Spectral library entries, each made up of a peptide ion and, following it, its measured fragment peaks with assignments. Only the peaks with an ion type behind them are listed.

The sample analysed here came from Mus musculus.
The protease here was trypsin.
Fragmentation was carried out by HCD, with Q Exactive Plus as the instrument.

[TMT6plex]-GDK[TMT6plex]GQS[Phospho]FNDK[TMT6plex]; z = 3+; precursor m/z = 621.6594
    {589.00, 100} (precursor-H3PO4+++)
    {230.17, 25} (intact tag)
    {376.27, 13} (y1)
    {507.29, 7} (b6-H3PO4++)
    {695.36, 6} (b9-H3PO4++)
    {402.22, 6} (b2)
    {752.41, 4} (y4)
    {682.39, 4} (y8-H3PO4++)
    {605.35, 3} (y3)
    {472.78, 3} (b5++)
    {615.99, 3} (precursor-NH3+++)
    {580.83, 2} (b7-H3PO4++)
    {380.24, 2} (b3++)
    {408.75, 2} (b4++)
How sure: near certain

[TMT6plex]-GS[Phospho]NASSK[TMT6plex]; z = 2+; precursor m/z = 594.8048
    {545.82, 100} (precursor-H3PO4++)
    {230.17, 13} (intact tag)
    {585.80, 9} (precursor-H2O++)
    {356.21, 6} (b2-H3PO4)
    {735.42, 5} (y5)
    {376.27, 4} (y1)
    {550.34, 3} (y3)
    {621.38, 3} (y4)
    {463.31, 3} (y2)
    {287.19, 2} (b1)
    {470.26, 2} (b3-H3PO4)
    {804.44, 2} (y6-H3PO4)
How sure: near certain

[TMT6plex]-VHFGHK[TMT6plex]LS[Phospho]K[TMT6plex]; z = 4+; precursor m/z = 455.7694
    {230.17, 100} (intact tag)
    {431.28, 91} (precursor-H3PO4++++)
    {110.07, 77} (imm H)
    {120.08, 68} (imm F)
    {466.30, 61} (b2)
    {431.53, 57} (precursor-H3PO4++++ isotope)
    {458.32, 47} (y4-H3PO4++)
    {555.36, 32} (y6-H3PO4++)
    {329.24, 31} (b1)
    {558.38, 29} (y3-H3PO4)
    {376.28, 29} (y1)
    {670.39, 26} (b4)
    {388.91, 20} (b6+++)
    {526.85, 20} (y5-H3PO4++)
    {445.30, 17} (y2-H3PO4)
    {233.65, 13} (b2++)
    {628.90, 12} (y7-H3PO4++)
    {404.23, 12} (b5++)
    {301.24, 11} (a1)
    {613.36, 11} (b3)
How sure: near certain

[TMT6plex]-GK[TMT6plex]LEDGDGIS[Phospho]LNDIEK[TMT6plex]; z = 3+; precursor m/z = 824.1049
    {791.45, 100} (precursor-H3PO4+++)
    {230.17, 44} (intact tag)
    {587.33, 43} (b7++)
    {376.28, 43} (y1)
    {501.31, 37} (b5++)
    {615.84, 18} (b8++)
    {505.32, 17} (y2)
    {618.40, 17} (y3)
    {706.89, 15} (b10-H3PO4++)
    {877.97, 12} (b13-H3PO4++)
    {847.47, 11} (y5)
    {672.38, 9} (b9++)
    {1199.69, 9} (y9-H3PO4)
    {733.43, 8} (y4)
    {763.44, 6} (b11-H3PO4++)
How sure: near certain

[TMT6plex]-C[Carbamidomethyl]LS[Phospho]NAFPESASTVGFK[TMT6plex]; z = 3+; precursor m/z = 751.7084
    {580.37, 100} (y3)
    {376.28, 86} (y1)
    {120.08, 64} (imm F)
    {1002.43, 55} (b6)
    {230.17, 53} (intact tag)
    {904.46, 43} (b6-H3PO4)
    {227.10, 35} (internal PE)
    {296.12, 29} (internal PES-H2O)
    {523.35, 27} (y2)
    {679.43, 25} (y4)
    {757.39, 21} (b5-H3PO4)
    {314.14, 21} (internal PES)
    {855.36, 19} (b5)
    {199.11, 16} (internal PE-CO)
    {867.51, 14} (y6)
    {385.17, 11} (internal PESA)
    {686.35, 11} (b4-H3PO4)
    {780.48, 11} (y5)
    {974.44, 10} (a6)
    {102.06, 10} (imm E)
    {572.30, 6} (b3-H3PO4)
How sure: near certain